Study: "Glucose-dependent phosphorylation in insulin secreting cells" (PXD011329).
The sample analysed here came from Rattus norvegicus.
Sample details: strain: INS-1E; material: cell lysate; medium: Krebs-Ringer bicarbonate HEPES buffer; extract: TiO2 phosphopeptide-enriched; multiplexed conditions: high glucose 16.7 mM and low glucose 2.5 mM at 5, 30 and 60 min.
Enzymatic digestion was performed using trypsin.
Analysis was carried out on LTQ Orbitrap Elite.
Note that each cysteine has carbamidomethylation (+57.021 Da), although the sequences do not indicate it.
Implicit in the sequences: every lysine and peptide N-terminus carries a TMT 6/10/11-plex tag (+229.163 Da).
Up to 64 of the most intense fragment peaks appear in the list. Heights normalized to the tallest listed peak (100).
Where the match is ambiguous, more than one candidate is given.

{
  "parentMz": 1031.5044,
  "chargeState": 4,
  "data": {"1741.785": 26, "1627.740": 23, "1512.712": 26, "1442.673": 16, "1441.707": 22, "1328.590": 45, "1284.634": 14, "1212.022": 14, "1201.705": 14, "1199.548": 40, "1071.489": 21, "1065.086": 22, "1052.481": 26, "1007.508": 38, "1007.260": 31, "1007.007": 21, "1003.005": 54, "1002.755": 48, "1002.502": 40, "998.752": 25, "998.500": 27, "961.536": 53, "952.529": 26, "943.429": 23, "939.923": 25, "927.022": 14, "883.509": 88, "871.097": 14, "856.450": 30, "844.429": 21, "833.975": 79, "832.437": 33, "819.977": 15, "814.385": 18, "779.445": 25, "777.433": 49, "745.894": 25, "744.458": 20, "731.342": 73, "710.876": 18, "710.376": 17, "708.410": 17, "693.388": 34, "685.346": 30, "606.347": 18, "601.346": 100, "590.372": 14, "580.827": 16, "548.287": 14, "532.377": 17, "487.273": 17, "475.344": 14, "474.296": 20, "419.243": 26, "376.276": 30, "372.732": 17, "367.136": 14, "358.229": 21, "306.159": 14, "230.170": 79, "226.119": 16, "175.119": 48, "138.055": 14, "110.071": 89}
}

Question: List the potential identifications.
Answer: QEEDIKPSPALVSS[Phospho]PQHNDALEQQEEHELMR (confidence 95%)

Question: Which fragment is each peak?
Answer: y_1 +R (175.119), y_2 +M (306.159), y_3 +L (419.243), y_4 +E (548.287), y_5 +H (685.346), y_6 +E (814.385), y_7 +E (943.429), y_8 +Q (1071.489), y_9 +Q (1199.548), y_10 +E (1328.590), y_12 +AL (1512.712), y_13 +D (1627.740), y_14 +N (1741.785), y_15^2+ +H (939.923), y_17^2+ +PQ (1052.481), b_1 +Q (358.229), b_2 +E (487.273), b_4 +ED (731.342), b_5 +I (844.429), b_6^2+ +K (601.346), b_8^2+ +PS (693.388), b_10^2+ +PA (777.433), b_11^2+ +L (833.975), b_12^2+ +V (883.509), b_13^2+ +S (927.022), b_19^3+ (871.097), b_14-98^2+ (961.536), p-98^4+ (1007.007), int PQ (226.119), int HND (367.136), immonium H (110.071), whole tag (230.170), p-98^4+ iso1 (1007.260), p-98^4+ iso2 (1007.508)

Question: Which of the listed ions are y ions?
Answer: y1, y2, y3, y4, y5, y6, y7, y8, y9, y10, y12, y13, y14, y15 and y17.

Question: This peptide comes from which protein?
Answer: Fibrinogen silencer-binding protein (Fsbp, D3ZXW3), residues 156 to 186 (not unique: other genes encoding it, 1).

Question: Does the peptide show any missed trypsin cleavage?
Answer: Missed cleavages: none.

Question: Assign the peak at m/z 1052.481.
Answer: The ion y_17^2+ accounts for m/z 1052.481: the last 17 residues (PQHNDALEQQEEHELMR), charge 2+.